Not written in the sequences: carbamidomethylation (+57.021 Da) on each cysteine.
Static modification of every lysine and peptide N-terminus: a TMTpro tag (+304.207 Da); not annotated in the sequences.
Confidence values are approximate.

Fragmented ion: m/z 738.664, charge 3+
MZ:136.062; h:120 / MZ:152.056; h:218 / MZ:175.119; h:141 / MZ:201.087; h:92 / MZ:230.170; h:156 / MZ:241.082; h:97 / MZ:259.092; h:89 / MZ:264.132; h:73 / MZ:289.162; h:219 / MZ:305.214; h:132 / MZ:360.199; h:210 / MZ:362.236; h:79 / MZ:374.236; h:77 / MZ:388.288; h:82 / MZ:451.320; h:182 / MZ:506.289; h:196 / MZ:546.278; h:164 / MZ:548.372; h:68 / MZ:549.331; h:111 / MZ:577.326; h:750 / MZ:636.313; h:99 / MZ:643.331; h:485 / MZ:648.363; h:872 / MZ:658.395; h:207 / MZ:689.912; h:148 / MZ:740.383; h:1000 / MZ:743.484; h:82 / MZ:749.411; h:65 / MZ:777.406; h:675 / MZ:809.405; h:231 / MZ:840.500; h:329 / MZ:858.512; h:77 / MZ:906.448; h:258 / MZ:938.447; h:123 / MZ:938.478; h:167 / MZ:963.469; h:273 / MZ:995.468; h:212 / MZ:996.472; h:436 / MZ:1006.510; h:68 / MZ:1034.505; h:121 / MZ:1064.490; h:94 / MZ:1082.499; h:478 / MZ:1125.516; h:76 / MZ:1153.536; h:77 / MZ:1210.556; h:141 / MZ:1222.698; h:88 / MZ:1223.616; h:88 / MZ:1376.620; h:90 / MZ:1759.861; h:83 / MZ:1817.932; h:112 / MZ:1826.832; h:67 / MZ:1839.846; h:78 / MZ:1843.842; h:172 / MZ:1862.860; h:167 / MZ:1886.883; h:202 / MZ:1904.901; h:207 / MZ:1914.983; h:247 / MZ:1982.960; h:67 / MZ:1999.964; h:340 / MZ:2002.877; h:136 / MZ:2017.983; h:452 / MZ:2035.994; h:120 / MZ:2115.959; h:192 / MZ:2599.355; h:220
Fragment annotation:
y1: 175.119
y3: 289.162
y4: 360.199
y5: 546.278
y6: 643.331
y7: 740.383
b1: 362.236
b3: 506.289
b4: 577.326
b5: 648.363
b6: 777.406
b7: 906.448
b8: 963.469
b9: 1034.505
y8-H3PO4: 809.405
y9-H3PO4: 938.447
y10-H3PO4: 995.468
y11-H3PO4: 1082.499
y12-H3PO4: 1153.536
y13-H3PO4: 1210.556
b13-H3PO4: 1376.620
a4: 549.331
a6: 749.411
a9: 1006.510
internal-AE: 201.087
internal-EE-H2O: 241.082
internal-EE: 259.092
tag ion: 305.214
ID: GSGAAEEGASGES(+79.97)PPWAGGR (firm)
Mods: phosphorylation on S13
Formula: C83[13C]7H138N25[15N]2O36P
Theoretical neutral mass: 2212.9711 Da
Matched intensity: 57%
Protein: Codanin-1 (Cdan1, Q8CC12)
Position in protein: 136-155
Order taken from the database: S2-G3, S10-S13

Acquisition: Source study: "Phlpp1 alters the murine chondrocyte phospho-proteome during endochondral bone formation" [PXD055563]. Sample organism: Mus musculus. Recorded for this sample: material: chondrocytes; extract: phosphopeptide enriched (Fe-NTA); fraction: 06. Cleaved with trypsin. Instrument | Orbitrap Fusion Lumos.